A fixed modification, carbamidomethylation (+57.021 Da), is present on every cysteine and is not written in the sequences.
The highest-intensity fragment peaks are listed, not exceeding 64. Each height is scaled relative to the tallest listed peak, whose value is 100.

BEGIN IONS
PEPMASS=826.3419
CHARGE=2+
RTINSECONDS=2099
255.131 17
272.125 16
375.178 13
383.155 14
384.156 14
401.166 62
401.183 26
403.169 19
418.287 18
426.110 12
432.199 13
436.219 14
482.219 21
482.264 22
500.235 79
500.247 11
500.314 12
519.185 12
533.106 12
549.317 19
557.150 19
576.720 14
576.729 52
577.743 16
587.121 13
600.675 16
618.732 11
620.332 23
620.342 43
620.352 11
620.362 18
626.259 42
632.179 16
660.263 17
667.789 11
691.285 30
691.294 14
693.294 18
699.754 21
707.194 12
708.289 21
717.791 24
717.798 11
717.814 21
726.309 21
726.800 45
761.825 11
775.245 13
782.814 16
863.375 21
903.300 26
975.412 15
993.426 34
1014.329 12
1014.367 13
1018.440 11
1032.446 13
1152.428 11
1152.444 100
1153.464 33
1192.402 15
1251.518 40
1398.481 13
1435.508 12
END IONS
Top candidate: EAAEVCEY[+79.9663]AMSLAK
Assignment confidence: 99%
Modifications: phosphorylation on Y8; Chemical formula: C66H107N16O27PS2; Monoisotopic mass: 1650.6671 Da; Bonds covered: 9 of 13; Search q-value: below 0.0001
Labelled peaks: {"y5+": 549.32, "y6+": 620.34, "y7+": 863.38, "y9+": 1152.44, "y9++": 576.73, "y10+": 1251.52, "y10++": 626.26, "y12++": 726.31, "y13++": 761.83, "b3+": 272.13, "b4+": 401.17, "b5+": 500.24, "b6+": 660.26, "y12-NH3++": 717.79, "b4-H2O+": 383.16, "b5-H2O+": 482.22, "b8-H2O+": 1014.33, "int. VCEY[+79.9663]": 632.18}

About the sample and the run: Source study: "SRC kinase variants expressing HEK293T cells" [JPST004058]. Sample organism: Homo sapiens. Recorded for this sample: strain: HEK293T; material: cell lysate; extract: TiO2 phosphopeptide enrichment. Protease used: trypsin.